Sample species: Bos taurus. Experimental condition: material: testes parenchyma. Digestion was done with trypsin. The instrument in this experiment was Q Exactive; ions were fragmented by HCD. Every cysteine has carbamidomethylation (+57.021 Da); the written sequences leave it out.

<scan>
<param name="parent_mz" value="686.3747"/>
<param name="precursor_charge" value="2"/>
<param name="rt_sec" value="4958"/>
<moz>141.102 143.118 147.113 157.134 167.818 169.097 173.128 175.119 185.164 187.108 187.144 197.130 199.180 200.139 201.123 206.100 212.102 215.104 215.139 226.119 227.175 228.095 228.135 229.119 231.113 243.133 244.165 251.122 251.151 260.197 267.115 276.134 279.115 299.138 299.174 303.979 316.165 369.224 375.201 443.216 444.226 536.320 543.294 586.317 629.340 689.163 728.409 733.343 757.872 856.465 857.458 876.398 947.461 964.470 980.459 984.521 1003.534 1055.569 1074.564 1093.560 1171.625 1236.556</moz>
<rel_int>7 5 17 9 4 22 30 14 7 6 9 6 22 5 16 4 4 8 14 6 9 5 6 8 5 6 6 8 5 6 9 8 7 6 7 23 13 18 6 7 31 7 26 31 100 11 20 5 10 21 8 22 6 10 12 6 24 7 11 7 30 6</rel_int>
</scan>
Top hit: SLPAFQVPYPPR, 0.99
Molecular formula: C66H98N16O16 | Monoisotopic mass: 1370.7347 Da | Error: +0.1 ppm | Cleavages seen: 7 of 11 | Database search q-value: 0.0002 | Source protein: Endoplasmic reticulum protein SC65 (P3H4, F1MC10) | Protein's organism: Bos taurus | Neutral mass: 1370.735 Da | Order not shown by the fragments: S1-L2, A4-F5, P8-Y9
Ion assignments: {"629.340": "y5", "586.317": "y10++", "444.226": "int(PAFQ)", "1171.625": "y10", "173.128": "a2", "543.294": "int(PAFQV)", "1003.534": "b9", "856.465": "y7", "728.409": "y6", "369.224": "y3", "201.123": "b2", "175.119": "y1", "316.165": "int(PAF)", "1074.564": "y9", "375.201": "int(FQV)"}